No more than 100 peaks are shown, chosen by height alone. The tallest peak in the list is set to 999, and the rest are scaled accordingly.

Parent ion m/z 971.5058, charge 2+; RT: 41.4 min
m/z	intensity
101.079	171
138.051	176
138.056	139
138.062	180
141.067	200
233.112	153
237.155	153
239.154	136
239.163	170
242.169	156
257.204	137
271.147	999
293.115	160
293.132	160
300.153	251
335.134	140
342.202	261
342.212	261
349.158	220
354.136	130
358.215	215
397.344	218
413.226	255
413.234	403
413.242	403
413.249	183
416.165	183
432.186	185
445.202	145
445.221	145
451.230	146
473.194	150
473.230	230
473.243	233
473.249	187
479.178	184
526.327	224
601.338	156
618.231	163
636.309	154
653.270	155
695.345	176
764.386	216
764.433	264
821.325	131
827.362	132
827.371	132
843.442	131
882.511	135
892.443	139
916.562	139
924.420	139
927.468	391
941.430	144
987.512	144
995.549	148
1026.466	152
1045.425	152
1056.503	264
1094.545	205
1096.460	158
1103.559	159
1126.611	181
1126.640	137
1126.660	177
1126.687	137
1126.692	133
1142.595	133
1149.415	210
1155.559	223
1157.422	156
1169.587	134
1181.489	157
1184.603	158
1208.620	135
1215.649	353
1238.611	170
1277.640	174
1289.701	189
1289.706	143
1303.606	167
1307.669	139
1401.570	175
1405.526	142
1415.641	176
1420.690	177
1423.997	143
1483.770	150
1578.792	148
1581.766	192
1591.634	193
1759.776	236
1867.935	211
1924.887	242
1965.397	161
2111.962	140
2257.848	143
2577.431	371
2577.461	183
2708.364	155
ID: IIDAIKPFLDYYEQVD, 0.90
PTMs: none
Formula: C92H136N18O28
Precursor mass error: +10.2 ppm
Explained intensity: 11%
Neutral mass: 1940.997 Da
Residues the ladder does not order: I1-D3, K6-D10, Y12-E13, V15-D16
Explained peaks: 413.242 (b4), 342.202 (b3), 526.327 (b5), 1581.766 (b13), 1126.660 (b10), 653.270 (y5), 233.112 (y2), 1026.466 (y8-H2O), 473.194 (y4-NH3), 1289.706 (b11)

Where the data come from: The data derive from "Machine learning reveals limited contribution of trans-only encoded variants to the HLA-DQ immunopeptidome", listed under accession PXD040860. The material is from Homo sapiens. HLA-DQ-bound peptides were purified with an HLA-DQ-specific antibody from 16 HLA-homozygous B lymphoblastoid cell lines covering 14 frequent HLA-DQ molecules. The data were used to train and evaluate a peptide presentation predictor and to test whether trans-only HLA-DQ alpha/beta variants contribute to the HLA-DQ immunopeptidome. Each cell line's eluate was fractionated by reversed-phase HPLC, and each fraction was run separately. Conditions of this sample: run type: fraction series; strain: IHW09004; material: HLA-homozygous B lymphoblastoid cells; medium: RPMI with 15% fetal bovine serum and sodium pyruvate; extract: HLA-DQ-bound peptides (SPVL3 antibody affinity eluate); fraction: RP-HPLC fraction 26. Which protease was used? None; the peptides were measured undigested. Tandem mass spectra were obtained on TripleTOF 5600.